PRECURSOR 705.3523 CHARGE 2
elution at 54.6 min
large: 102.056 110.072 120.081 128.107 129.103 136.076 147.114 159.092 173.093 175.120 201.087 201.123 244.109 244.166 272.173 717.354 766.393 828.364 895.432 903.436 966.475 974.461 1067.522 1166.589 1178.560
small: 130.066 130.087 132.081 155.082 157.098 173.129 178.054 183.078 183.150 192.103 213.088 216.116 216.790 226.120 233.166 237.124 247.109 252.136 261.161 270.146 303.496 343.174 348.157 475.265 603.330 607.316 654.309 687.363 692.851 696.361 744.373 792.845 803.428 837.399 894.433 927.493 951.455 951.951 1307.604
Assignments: 175.120 = y1 +R; 272.173 = y2 +P; 603.330 = y5 +AM(+15.99)L; 766.393 = y6 +Y; 895.432 = y7 +E; 966.475 = y8 +A; 1067.522 = y9 +T; 1166.589 = y10 +V; 244.109 = b2 +GW; 343.174 = b3 +V; 216.116 = a2; 102.056 = immonium E; 136.076 = immonium Y; 159.092 = immonium W
Interpretation: GWVTAEYAM(+15.99)LPR
Probability: 0.99
Calculated mass: 1408.6809 Da; Precursor mass error: +6.5 ppm; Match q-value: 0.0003; Precursor neutral mass: 1408.690 Da

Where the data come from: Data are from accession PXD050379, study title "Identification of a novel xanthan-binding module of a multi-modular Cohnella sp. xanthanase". This one is from Cohnella sp. Recorded for this sample: strain: 56 VKM B-36720; genome: JAZDQE000000000; material: culture supernatant (secretome); extract: in-gel tryptic digest. Enzyme: trypsin. Instrument: Q Exactive HF, HCD.